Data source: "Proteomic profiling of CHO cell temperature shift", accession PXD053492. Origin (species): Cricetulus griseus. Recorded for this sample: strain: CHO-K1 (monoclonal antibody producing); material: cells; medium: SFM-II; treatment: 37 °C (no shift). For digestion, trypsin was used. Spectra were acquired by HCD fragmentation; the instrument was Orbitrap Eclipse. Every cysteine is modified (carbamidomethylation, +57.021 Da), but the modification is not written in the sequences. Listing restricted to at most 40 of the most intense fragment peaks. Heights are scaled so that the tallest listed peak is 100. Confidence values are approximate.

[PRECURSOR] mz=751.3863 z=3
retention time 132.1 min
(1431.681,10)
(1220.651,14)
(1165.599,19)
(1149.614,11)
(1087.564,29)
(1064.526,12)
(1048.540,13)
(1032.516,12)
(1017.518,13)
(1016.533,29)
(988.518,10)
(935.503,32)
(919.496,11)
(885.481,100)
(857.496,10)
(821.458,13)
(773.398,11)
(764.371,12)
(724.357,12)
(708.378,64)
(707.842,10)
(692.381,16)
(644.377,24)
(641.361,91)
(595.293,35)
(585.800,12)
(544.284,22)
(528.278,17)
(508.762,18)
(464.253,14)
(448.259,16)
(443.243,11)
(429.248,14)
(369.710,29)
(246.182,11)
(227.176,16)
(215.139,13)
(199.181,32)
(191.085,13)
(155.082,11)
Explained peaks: y2+ = 246.182, y4+ = 464.253, y5+ = 595.293, y6+ = 708.378, y7+ = 821.458, y8+ = 935.503, y10+ = 1165.599, b4+ = 528.278, b5+ = 641.361, b6++ = 369.710, b7+ = 885.481, b7++ = 443.243, b8+ = 1016.533, b8++ = 508.762, b9+ = 1087.564, b9++ = 544.284, b12+ = 1431.681, y6-CH4SO+ = 644.377, b10-H2O++ = 585.800, b12-NH3++ = 707.842, b13-NH3++ = 764.371, int. II-CO = 199.181, int. II = 227.176
Peptide matches:
1) IREELPFMATENIIMAM(+15.99)VK: 0.85
2) IREELPFMATENIIM(+15.99)AMVK: 0.15
The fragments leave the site open.
Mods: oxidation on M17
Molecular formula: C99H166N24O29S3
Bond coverage: 12 of 18
Observed mass: 2251.137 Da
Residues whose order the peaks leave open: I1-E4, T10-E11, A16-M17, V18-K19